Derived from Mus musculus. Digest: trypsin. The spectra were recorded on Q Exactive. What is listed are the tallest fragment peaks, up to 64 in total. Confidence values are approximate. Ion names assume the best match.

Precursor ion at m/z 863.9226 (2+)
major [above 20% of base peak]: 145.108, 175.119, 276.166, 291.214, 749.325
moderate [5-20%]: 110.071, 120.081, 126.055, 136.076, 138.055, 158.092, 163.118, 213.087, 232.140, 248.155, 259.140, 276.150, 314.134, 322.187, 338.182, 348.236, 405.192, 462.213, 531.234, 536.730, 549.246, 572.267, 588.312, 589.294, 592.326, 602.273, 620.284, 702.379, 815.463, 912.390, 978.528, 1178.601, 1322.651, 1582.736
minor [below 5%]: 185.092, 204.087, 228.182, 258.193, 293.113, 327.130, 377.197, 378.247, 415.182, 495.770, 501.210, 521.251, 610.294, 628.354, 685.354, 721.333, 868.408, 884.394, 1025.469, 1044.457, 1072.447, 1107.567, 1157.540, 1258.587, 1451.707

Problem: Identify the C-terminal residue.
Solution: R, arginine.

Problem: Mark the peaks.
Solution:
- 175.119: y1 +R
- 276.166: y2 +T
- 589.294: y5 +PTD
- 702.379: y6 +L
- 815.463: y7 +I
- 978.528: y8 +Y
- 1107.567: y9 +E
- 1178.601: y10 +A
- 1322.651: y12 +GS
- 276.150: b1 +[iTRAQ4plex]-M
- 405.192: b2 +E
- 462.213: b3 +G
- 549.246: b4 +S
- 620.284: b5 +A
- 749.325: b6 +E
- 912.390: b7 +Y
- 1025.469: b8 +I
- 158.092: y1-17
- 259.140: y2-17
- 572.267: y5-17
- 685.354: y6-17
- 531.234: b4-18
- 602.273: b5-18
- 248.155: a1
- 377.197: a2
- 521.251: a4
- 721.333: a6
- 884.394: a7
- 293.113: int EY
- 314.134: int PTD
- 415.182: int PTDT
- 136.076: Y immonium
- 145.108: intact tag

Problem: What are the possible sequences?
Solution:
#1 [iTRAQ4plex]-MEGSAEYILPTDTR: high